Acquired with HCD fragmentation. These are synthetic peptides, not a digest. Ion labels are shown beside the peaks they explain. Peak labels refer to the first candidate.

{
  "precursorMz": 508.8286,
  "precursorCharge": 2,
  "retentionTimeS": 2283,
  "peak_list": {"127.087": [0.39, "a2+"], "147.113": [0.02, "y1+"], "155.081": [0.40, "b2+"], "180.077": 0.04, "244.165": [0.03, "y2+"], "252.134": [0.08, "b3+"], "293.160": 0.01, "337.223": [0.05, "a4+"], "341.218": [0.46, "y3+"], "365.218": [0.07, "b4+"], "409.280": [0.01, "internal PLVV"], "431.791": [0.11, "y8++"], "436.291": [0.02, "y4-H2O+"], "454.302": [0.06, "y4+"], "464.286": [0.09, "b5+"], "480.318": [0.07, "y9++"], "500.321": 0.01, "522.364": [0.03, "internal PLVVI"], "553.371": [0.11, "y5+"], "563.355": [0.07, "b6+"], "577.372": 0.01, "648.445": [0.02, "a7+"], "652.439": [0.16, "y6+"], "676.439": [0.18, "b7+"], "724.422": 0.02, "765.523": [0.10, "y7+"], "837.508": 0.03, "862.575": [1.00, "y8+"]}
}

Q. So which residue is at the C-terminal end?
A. K, that is, lysine.

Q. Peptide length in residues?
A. The peptide has 10 residues.

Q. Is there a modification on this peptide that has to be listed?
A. No, nothing to report.

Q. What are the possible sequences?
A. GPPLVVIPPK
Est. probability: 0.99

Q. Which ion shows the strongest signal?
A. At m/z 862.575 the ion is y8+, which denotes the last 8 residues (PLVVIPPK), charge 1+.